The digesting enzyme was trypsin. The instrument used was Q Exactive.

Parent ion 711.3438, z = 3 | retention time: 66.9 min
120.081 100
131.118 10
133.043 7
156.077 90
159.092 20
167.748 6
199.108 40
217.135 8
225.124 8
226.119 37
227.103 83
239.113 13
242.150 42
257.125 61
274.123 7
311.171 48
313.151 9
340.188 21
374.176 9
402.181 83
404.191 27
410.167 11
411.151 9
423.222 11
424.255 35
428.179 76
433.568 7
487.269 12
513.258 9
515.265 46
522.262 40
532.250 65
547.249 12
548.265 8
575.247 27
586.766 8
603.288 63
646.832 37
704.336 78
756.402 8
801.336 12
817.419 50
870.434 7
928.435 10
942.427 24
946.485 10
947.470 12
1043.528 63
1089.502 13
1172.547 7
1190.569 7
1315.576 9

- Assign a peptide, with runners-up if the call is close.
  * LQC[Carbamidomethyl]LPQSDFPELTAGAFTH: 99%

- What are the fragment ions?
  120.08 [imm. F], 133.04 [imm. C(cam)], 156.08 [y1], 199.11 [int PE-CO], 225.12 [b2-NH3], 226.12 [int PQ], 227.10 [int PE], 239.11 [y2-H2O], 242.15 [b2], 257.13 [y2], 274.12 [int C[Carbamidomethyl]L], 313.15 [int PQS], 340.19 [int PEL], 402.18 [b3], 404.19 [y3], 428.18 [int PQSD], 487.27 [a4], 513.26 [y10-H2O++], 515.27 [b4], 522.26 [y10++], 532.25 [y5], 575.25 [int PQSDF], 603.29 [y6], 704.34 [y7], 817.42 [y8], 942.43 [b8], 1043.53 [y10], 1089.50 [b9], 1190.57 [y11]